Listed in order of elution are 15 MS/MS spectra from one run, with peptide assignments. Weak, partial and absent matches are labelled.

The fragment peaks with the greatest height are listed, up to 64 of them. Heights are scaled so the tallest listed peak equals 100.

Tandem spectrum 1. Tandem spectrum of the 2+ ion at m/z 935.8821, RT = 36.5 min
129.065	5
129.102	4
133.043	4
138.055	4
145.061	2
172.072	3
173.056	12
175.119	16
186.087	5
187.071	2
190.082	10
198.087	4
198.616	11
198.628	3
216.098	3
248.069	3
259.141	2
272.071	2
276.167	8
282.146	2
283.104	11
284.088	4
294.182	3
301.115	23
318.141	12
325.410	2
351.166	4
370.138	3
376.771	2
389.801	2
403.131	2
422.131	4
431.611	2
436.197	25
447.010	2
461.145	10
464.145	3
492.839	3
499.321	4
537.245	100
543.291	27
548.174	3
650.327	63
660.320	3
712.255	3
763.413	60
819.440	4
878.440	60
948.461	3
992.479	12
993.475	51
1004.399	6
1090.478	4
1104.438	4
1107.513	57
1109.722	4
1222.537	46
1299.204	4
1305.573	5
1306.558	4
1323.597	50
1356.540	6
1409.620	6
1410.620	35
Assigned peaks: imm(C(cam)) at 133.043, a2 at 145.061, b2 at 173.056, y1 at 175.119, internal-GQ at 186.087, internal-C[+57.0215]S at 248.069, y2-NH3 at 259.141, y2 at 276.167, b3-H2O at 283.104, b3-NH3 at 284.088, b3 at 301.115, y3 at 436.197, b4 at 461.145, internal-C[+57.0215]STD at 464.145, y4 at 537.245, b5 at 548.174, y5 at 650.327, y6 at 763.413, y7 at 878.440, y8 at 993.475, y9-NH3 at 1090.478, y9 at 1107.513, y10 at 1222.537, y11-H2O at 1305.573, y11-NH3 at 1306.558, y11 at 1323.597, y12 at 1410.620
Peptide call: DGQC[+57.0215]STDNN[+0.9840]DIITC[+57.0215]TR 0.75; alternatively DGQC[+57.0215]STDN[+0.9840]NDIITC[+57.0215]TR 0.25

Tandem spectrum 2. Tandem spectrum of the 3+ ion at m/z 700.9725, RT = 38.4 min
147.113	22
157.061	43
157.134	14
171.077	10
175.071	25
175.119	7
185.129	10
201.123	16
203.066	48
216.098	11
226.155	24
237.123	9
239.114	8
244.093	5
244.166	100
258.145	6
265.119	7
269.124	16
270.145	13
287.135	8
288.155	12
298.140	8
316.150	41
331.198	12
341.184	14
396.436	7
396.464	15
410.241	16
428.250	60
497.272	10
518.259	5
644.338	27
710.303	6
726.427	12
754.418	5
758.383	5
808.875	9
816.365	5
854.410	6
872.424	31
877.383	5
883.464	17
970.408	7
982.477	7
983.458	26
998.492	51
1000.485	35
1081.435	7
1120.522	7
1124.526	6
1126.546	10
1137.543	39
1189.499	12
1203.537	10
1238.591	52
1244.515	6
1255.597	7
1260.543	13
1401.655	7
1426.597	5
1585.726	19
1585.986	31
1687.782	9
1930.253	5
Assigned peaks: y1 at 147.113, internal-IA-CO at 157.134, a2 at 175.071, internal-IA at 185.129, b2 at 203.066, internal-NT at 216.098, y2-H2O at 226.155, internal-TY-CO at 237.123, internal-TH at 239.114, y2 at 244.166, internal-TY at 265.119, internal-ANT-H2O at 269.124, internal-ANT at 287.135, a3 at 288.155, b3-H2O at 298.140, b3 at 316.150, y3 at 331.198, y4-H2O at 410.241, y4 at 428.250, y5-H3PO4 at 497.272, y6-H3PO4 at 644.338, y7-H3PO4 at 758.383, y14-H3PO4++ at 808.875, y8-H3PO4 at 872.424, y8 at 970.408, y9-H3PO4 at 1000.485, y9-NH3 at 1081.435, y10-H3PO4 at 1137.543, y11-H3PO4 at 1238.591, y12-H3PO4 at 1401.655, y15-H3PO4 at 1687.782
Peptide call: SDIANTYTHQNNFS[+79.9663]PSPK 0.98
Elemental formula: C87H130N25O34P
Calculated mass: 2099.8950 Da
Species: Schistosoma mansoni

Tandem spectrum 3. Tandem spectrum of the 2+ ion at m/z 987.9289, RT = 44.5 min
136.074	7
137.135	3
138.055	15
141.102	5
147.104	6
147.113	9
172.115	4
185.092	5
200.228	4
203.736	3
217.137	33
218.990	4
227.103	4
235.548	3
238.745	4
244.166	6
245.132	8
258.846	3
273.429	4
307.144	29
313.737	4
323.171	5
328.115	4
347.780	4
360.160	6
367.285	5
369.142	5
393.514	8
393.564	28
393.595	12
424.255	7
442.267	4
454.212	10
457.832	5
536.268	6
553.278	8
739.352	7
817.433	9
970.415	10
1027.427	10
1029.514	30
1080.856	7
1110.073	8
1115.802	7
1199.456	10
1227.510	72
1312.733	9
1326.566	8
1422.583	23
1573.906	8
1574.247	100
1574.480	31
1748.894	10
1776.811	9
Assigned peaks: y1 at 147.113, a2 at 217.137, b2 at 245.132, y2 at 307.144, b3 at 360.160, y3 at 454.212, y4 at 553.278, y6 at 739.352, y8 at 1027.427, y10 at 1227.510, y11 at 1326.566, b13 at 1422.583
Peptide call: MLDSTTVAEHEGEVFC[+57.0215]K + a sodium ion in place of a proton (+21.982 Da) (site open) 0.90
Species: Schistosoma mansoni

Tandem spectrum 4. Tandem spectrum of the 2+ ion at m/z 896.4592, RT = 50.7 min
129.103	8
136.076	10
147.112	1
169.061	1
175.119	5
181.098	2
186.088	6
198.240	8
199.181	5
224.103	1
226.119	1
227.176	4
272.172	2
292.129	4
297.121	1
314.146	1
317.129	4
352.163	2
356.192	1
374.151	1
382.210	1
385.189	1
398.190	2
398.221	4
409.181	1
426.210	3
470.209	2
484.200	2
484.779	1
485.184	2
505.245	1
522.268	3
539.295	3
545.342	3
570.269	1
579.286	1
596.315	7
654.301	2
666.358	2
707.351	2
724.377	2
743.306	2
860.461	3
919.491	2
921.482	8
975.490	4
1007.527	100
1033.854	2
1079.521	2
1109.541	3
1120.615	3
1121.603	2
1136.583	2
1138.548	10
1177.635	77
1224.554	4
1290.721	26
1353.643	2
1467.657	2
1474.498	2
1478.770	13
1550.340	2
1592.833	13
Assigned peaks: b2-NH3 at 169.061, y1 at 175.119, b2 at 186.088, y2 at 272.172, b3-NH3 at 297.121, b3 at 314.146, internal-QGM at 317.129, internal-GIQG at 356.192, b5-H2O at 484.200, b5-NH3 at 485.184, y5-NH3 at 522.268, y5 at 539.295, y6-NH3 at 579.286, y6 at 596.315, b7-H2O at 654.301, y7-NH3 at 707.351, y7 at 724.377, y10 at 1007.527, y11 at 1120.615, y12 at 1177.635, y13 at 1290.721, y15 at 1478.770
Peptide call: GQQGMIGLP[+15.9949]GIQGPP[+15.9949]GPR 0.70; alternatively other 0.30

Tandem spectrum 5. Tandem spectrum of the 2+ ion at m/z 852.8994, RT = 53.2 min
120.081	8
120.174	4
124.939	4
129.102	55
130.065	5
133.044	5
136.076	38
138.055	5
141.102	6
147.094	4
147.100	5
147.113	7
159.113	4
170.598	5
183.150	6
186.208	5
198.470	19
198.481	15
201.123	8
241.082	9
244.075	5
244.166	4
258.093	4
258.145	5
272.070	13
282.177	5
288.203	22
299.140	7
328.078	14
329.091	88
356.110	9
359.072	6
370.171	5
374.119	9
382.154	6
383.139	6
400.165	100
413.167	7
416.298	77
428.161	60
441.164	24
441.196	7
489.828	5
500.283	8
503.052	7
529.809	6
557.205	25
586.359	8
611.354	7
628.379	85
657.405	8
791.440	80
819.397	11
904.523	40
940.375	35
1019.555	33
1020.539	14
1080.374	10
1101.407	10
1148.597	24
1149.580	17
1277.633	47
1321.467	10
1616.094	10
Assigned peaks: y1-H2O at 129.102, a1 at 133.044, imm(Y) at 136.076, y1 at 147.113, a2 at 244.075, b2 at 272.070, b3 at 329.091, internal-EED-H2O at 356.110, internal-EED at 374.119, a4 at 400.165, y3 at 416.298, b4 at 428.161, b5 at 557.205, y5-NH3 at 611.354, y5 at 628.379, y6 at 791.440, y7 at 904.523, y8 at 1019.555, y9 at 1148.597, y10 at 1277.633
Peptide call: C[+57.0215]Q[-17.0265]GVEEDIYPDLRK 0.75; alternatively other 0.25

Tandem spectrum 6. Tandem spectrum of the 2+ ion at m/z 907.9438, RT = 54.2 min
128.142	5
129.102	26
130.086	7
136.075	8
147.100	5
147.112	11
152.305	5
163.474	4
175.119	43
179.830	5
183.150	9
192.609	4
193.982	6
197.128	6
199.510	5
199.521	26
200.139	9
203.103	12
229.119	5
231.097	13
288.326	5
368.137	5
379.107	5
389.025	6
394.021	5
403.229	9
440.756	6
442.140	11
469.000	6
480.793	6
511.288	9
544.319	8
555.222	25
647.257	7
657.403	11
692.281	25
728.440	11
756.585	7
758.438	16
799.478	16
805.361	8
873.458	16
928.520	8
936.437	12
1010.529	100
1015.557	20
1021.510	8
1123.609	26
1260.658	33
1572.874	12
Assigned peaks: y1 at 175.119, internal-DI at 229.119, y3 at 403.229, b4 at 442.140, b5 at 555.222, b6 at 692.281, y6 at 758.438, b7 at 805.361, y7 at 873.458, y8 at 1010.529, y9 at 1123.609, y10 at 1260.658
Peptide call: C[+57.0215]PSN[-17.0265]LHLHDIIEVER 0.70; alternatively other 0.30

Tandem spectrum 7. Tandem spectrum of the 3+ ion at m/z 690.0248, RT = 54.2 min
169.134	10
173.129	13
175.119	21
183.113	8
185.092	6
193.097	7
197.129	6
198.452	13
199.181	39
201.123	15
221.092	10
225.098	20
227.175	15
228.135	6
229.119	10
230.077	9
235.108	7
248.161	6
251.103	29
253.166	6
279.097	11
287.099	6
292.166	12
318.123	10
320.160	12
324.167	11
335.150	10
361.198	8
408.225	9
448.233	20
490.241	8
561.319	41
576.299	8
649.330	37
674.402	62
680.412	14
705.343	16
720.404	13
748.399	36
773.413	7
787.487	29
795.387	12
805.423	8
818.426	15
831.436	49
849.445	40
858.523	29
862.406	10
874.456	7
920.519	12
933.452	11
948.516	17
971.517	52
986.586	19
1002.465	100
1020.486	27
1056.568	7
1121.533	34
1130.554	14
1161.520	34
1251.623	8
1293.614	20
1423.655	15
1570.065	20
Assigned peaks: y1 at 175.119, a2 at 199.181, b2 at 227.175, y2 at 361.198, y3 at 490.241, y8 at 1002.465, y9 at 1130.554, y10 at 1293.614
Peptide call: IIGYVVEYKPVNSDEWR isolated at M+1 0.90
Elemental formula: C96H143N23O28
Calculated mass: 2066.0473 Da

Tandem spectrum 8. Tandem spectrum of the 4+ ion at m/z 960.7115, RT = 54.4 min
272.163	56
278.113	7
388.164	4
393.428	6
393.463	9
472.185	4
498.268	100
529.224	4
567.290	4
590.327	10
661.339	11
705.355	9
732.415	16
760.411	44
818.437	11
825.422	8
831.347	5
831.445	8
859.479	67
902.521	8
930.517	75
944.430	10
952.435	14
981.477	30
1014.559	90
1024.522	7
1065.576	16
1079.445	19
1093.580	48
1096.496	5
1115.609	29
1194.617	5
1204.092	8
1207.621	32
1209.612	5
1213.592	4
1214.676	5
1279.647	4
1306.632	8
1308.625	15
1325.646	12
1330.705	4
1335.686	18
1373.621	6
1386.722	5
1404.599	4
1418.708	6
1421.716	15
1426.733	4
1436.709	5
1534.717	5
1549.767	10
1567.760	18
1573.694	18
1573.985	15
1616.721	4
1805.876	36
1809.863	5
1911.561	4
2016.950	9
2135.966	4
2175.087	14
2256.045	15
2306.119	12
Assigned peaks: internal-YN at 278.113, internal-MQQ at 388.164, y4 at 498.268, y5-H3PO4 at 567.290, b5 at 661.339, a6 at 732.415, b6 at 760.411, b7 at 859.479, a8 at 902.521, b8 at 930.517, y17++ at 952.435, y9-H3PO4 at 981.477, y9 at 1079.445, b9 at 1093.580, y10-H3PO4 at 1096.496, y22-H3PO4++ at 1204.092, b10 at 1207.621, b21-H2O++ at 1209.612, y12-H3PO4 at 1306.632, b11 at 1335.686, y12 at 1404.599, b12-H2O at 1418.708, b25-H2O++ at 1421.716, b13-H2O at 1549.767, b13 at 1567.760, b15-H2O at 1805.876, y18 at 2016.950, y20-H3PO4 at 2175.087, y20-NH3 at 2256.045, y21-H3PO4 at 2306.119
Peptide call: KRDFNVVAYNQTMQQIAASNRPIDVNSNS[+79.9663]PEPR 0.95
Elemental formula: C159H256N51O56PS
Calculated mass: 3838.8210 Da

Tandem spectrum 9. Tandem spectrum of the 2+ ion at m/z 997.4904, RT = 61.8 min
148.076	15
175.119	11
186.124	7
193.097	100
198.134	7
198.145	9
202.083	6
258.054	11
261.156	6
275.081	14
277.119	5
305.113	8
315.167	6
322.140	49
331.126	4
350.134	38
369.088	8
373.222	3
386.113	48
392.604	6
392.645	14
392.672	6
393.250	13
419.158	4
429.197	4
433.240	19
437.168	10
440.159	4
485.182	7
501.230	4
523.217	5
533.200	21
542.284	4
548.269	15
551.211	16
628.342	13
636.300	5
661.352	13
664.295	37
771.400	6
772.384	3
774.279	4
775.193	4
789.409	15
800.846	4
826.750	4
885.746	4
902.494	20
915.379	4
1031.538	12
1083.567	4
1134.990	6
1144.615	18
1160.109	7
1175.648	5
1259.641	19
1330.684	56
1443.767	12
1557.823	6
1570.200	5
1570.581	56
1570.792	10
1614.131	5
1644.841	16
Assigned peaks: a1 at 193.097, internal-SN at 202.083, y2 at 261.156, y3-NH3 at 315.167, a2 at 322.140, internal-ESN at 331.126, b2 at 350.134, b3-H2O at 419.158, internal-ADLE at 429.197, y4 at 433.240, b3 at 437.168, a4 at 523.217, b4-H2O at 533.200, y5 at 548.269, b4 at 551.211, a5 at 636.300, y6 at 661.352, b5 at 664.295, y7-H2O at 771.400, y7-NH3 at 772.384, y7 at 789.409, y8 at 902.494, y9 at 1031.538, y10 at 1144.615, y11 at 1259.641, y12 at 1330.684, y13 at 1443.767, y14 at 1557.823, y15 at 1644.841
Peptide call: [+57.0215]-YESNIADLEIQLDTANK 0.75; alternatively other 0.25

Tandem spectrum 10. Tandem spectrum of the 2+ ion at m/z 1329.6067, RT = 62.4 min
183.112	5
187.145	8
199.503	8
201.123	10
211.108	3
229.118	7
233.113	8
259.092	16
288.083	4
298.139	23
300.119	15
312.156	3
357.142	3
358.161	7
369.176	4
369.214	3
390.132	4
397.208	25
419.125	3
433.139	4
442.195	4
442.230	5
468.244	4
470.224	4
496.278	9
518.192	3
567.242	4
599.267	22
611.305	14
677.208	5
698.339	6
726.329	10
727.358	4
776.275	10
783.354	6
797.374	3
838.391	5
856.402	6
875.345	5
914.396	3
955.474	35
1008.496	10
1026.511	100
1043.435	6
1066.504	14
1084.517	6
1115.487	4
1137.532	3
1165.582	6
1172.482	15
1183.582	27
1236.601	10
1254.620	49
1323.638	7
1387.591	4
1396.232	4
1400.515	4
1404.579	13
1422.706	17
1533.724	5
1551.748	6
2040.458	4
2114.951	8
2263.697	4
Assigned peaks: a2 at 201.123, b2-H2O at 211.108, b2 at 229.118, y2 at 233.113, internal-DDG at 288.083, internal-PAE at 298.139, internal-PSN[+0.9840] at 300.119, internal-PSN[+0.9840]G at 357.142, internal-EEV at 358.161, internal-APAE at 369.176, internal-MEE at 390.132, internal-EVAP at 397.208, internal-DDGM at 419.125, internal-DGME at 433.139, internal-PSN[+0.9840]GL at 470.224, internal-PAEVV at 496.278, b6-H2O at 567.242, internal-PSN[+0.9840]GLE at 599.267, internal-PAEVVD at 611.305, b7 at 698.339, y7-H2O at 776.275, b9 at 955.474, b10-H2O at 1066.504, b10 at 1084.517, b11-H2O at 1165.582, b11 at 1183.582, b12-H2O at 1236.601, b12 at 1254.620, y13 at 1404.579, b14 at 1422.706, b15-H2O at 1533.724, b15 at 1551.748
Peptide call: EVPSN[+0.9840]GLEKEVAPAEVVDDGMEEVD 0.85; alternatively other 0.15
Elemental formula: C111H176N26O47S
Calculated mass: 2657.1902 Da

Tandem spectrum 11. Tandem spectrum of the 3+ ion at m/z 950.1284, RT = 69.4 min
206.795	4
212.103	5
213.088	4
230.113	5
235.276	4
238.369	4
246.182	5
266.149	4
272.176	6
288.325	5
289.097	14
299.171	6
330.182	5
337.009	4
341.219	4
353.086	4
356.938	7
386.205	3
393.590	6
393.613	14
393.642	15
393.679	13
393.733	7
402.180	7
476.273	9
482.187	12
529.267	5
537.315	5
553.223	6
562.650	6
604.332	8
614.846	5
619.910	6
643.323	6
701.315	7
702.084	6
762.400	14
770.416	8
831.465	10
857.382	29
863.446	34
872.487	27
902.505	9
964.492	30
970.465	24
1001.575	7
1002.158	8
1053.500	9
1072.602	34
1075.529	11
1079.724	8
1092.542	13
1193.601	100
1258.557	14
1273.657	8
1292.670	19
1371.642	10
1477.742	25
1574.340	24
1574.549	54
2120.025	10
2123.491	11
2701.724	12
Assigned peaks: internal-TQ-H2O at 212.103, internal-TQ at 230.113, y2 at 246.182, internal-C[+57.0215]Q at 289.097, internal-QIG at 299.171, internal-GQVT at 386.205, b6++ at 393.679, internal-IC[+57.0215]Q at 402.180, y4 at 476.273, y5 at 604.332, y7 at 762.400, b7 at 857.382, y8 at 863.446, b8-H3PO4 at 872.487, y9 at 964.492, b8 at 970.465, y10-NH3 at 1075.529, y10 at 1092.542, y11 at 1193.601, b10 at 1258.557, b11-H3PO4 at 1273.657, y12 at 1292.670, b11 at 1371.642, y14 at 1477.742
Peptide call: KYS[+79.9663]VLDAIC[+57.0215]QIGQVTQTTGTQTEVK 0.95
Elemental formula: C118H199N32O45PS
Calculated mass: 2847.3725 Da
Species: Schistosoma mansoni

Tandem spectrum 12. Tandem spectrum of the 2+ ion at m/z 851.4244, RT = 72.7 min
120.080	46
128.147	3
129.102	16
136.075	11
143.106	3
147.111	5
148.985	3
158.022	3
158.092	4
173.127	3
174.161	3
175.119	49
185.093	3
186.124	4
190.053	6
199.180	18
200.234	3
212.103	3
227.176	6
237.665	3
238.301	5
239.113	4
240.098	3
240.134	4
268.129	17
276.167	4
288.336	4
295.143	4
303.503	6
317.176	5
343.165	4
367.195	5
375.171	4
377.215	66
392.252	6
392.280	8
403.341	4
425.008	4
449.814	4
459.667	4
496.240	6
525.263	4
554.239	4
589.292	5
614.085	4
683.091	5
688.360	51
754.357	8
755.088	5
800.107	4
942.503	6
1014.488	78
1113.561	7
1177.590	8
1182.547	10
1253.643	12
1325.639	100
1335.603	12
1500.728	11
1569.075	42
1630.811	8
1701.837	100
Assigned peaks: imm(F) at 120.080, y1-NH3 at 158.092, y1 at 175.119, a2 at 199.180, b2 at 227.176, y2 at 276.167, y3 at 377.215, y5 at 589.292, y6 at 688.360, b8 at 1014.488, b9 at 1113.561, y10 at 1177.590, b11 at 1325.639, precursor at 1701.837
Peptide call: IIFELFNDVPDTTR with a sodium ion in place of a proton (+21.982 Da) (unlocalised) 0.90
Species: Schistosoma mansoni

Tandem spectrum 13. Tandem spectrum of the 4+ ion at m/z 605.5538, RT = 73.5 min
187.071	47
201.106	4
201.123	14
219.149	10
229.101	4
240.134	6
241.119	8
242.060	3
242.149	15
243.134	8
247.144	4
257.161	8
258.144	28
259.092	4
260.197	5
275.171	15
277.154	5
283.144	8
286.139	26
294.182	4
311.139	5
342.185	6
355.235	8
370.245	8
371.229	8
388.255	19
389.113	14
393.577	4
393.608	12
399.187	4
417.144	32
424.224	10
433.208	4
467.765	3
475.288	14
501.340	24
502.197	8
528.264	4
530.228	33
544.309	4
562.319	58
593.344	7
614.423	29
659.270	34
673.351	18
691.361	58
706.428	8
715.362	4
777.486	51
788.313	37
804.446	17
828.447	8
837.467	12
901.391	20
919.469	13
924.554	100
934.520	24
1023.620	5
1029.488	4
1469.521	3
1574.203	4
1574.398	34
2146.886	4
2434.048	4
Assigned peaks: internal-SL at 201.123, internal-LQ at 242.149, internal-EI at 243.134, y2-H2O at 257.161, y2-NH3 at 258.144, internal-EE at 259.092, y2 at 275.171, y3-H2O at 370.245, y3-NH3 at 371.229, y3 at 388.255, b4 at 417.144, y4 at 475.288, b5 at 530.228, y5-H2O at 544.309, y5 at 562.319, b6 at 659.270, y6-H2O at 673.351, y6 at 691.361, b7 at 788.313, y7 at 804.446, b8 at 901.391, y8 at 919.469, b9 at 1029.488
Peptide call: M[+15.9949]S[-18.0106]AEIEELKKDVEDLESSLQK 0.45; alternatively M[+15.9949]SAE[-18.0106]IEELKKDVEDLESSLQK 0.40; alternatively other 0.15

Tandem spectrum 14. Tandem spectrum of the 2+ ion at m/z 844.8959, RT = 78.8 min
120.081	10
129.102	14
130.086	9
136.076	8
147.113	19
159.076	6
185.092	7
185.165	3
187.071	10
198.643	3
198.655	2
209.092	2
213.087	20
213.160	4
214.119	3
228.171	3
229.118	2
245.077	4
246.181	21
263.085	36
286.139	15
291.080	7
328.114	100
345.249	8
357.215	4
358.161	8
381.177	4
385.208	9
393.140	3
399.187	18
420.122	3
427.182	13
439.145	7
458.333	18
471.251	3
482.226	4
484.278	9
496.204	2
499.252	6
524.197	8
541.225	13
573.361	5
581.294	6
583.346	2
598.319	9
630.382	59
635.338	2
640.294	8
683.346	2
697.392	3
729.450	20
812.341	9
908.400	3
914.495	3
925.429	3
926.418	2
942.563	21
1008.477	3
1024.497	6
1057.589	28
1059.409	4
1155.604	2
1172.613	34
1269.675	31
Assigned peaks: imm(F) at 120.081, y1-H2O at 129.102, y1-NH3 at 130.086, y1 at 147.113, internal-PD-CO at 185.092, internal-LV-CO at 185.165, internal-PD at 213.087, internal-LV at 213.160, internal-VN at 214.119, y2-H2O at 228.171, internal-DL at 229.118, y2 at 246.181, a2 at 263.085, internal-GDL at 286.139, b2 at 291.080, internal-PDD at 328.114, y3 at 345.249, internal-VGDL at 385.208, b3 at 420.122, internal-PDDV at 427.182, y4 at 458.333, internal-PDDVN at 541.225, y5 at 573.361, y6 at 630.382, y12++ at 635.338, internal-PDDVNV at 640.294, y7 at 729.450, y9 at 942.563, y10 at 1057.589, b9 at 1059.409, y11 at 1172.613, y12 at 1269.675
Peptide call: C[+39.9949]FEPDDVNVGDLVVK 0.75; alternatively other 0.25

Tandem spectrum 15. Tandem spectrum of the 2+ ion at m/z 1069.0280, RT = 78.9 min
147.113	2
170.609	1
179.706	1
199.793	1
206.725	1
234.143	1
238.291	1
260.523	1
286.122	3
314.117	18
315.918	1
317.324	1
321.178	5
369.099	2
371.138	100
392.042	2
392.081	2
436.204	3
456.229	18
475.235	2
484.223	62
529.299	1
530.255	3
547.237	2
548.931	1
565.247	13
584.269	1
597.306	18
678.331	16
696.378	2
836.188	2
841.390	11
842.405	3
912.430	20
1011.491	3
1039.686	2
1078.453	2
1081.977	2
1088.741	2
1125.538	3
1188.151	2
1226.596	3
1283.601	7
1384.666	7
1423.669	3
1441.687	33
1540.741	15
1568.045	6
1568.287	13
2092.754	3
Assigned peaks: y1 at 147.113, y2 at 234.143, a3 at 286.122, b3 at 314.117, y3 at 321.178, b4 at 371.138, y4 at 436.204, a5 at 456.229, b5 at 484.223, y5-H2O at 547.237, y5 at 565.247, b6 at 597.306, y6 at 678.331, b7 at 696.378, y7 at 841.390, y8 at 912.430, y9 at 1011.491, y10 at 1125.538, y11 at 1226.596, y12 at 1283.601, y13 at 1384.666, y14-H2O at 1423.669, y14 at 1441.687, y15 at 1540.741
Peptide call: C[+39.9949]AVGLIVGTGTNVAYIEDSSK 0.70; alternatively other 0.30

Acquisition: The sample was taken from Schistosoma mansoni. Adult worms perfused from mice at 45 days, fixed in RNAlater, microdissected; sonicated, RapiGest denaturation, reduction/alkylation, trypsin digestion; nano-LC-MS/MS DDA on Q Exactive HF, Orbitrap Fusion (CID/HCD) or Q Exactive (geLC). Sample details: material: esophageal fragment; time: adult, 45 days after mouse infection. The digest was prepared with trypsin.